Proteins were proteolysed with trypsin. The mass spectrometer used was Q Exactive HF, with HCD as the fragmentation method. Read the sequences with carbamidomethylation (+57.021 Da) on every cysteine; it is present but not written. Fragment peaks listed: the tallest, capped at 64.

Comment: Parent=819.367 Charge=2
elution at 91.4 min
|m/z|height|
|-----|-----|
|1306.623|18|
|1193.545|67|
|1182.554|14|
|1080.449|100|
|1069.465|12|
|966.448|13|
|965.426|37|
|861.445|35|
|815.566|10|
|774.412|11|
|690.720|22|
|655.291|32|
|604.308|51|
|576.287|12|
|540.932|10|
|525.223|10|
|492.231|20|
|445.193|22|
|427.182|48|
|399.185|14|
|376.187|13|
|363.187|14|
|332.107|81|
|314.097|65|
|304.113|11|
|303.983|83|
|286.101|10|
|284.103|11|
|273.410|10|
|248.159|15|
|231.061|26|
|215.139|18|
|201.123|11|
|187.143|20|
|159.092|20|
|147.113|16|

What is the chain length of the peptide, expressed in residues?
Length: 13 residues.

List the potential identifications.
DDTLLDFYYEDTK
Est. probability: 99%

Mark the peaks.
  147.113 y1
  248.159 y2
  363.187 y3
  492.231 y4
  655.291 y5
  965.426 y7
  1080.449 y8
  1193.545 y9
  1306.623 y10
  231.061 b2
  332.107 b3
  445.193 b4
  314.097 b3-H2O
  427.182 b4-H2O
  304.113 a3
  187.143 TL-CO internal
  215.139 TL internal
  376.187 LDF internal

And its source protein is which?
Long-chain-fatty-acid--CoA ligase 6 isoform X1 (acsl2, A0AC58GC87), residues 95 to 107.

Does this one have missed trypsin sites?
No.

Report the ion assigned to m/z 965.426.
It is y7 at m/z 965.426: the last 7 residues (FYYEDTK), charge 1+.

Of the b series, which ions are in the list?
b2, b3 and b4.